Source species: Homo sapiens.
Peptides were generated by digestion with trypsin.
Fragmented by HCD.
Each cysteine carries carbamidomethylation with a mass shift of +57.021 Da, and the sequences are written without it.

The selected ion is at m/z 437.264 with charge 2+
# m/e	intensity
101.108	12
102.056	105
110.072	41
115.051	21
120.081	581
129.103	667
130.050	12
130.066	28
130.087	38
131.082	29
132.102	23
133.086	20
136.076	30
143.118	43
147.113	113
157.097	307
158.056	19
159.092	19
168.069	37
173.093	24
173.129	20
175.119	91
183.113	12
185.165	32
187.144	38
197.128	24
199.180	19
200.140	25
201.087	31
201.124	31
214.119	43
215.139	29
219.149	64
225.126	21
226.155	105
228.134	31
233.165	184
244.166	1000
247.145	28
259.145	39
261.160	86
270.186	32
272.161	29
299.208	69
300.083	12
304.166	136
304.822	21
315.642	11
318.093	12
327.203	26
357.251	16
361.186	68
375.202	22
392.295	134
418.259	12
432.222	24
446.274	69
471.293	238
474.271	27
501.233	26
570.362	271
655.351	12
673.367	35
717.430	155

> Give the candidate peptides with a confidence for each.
{"(carb)-LFVGGIPK": 0.99}

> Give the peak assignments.
244.17 = y2; 129.10 = a1; 120.08 = F immonium; 157.10 = b1; 570.36 = y6; 471.29 = y5; 717.43 = y7; 304.17 = b2; 147.11 = y1; 226.16 = y2-H2O; 361.19 = int(FVGG); 219.15 = int(FV-CO); 214.12 = int(VGG); 130.09 = y1-NH3; 228.13 = int(GGI); 247.15 = int(FV); 327.20 = int(VGGI); 115.05 = int(GG); 357.25 = y3; 101.11 = K immonium

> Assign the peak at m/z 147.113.
The annotation at m/z 147.113 is y1, which stands for the last residue (K), charge 1+.

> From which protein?
APOBEC1 complementation factor (A1CF, Q9NQ94), residues 138 to 145.

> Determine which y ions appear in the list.
y1, y2, y3, y5, y6 and y7.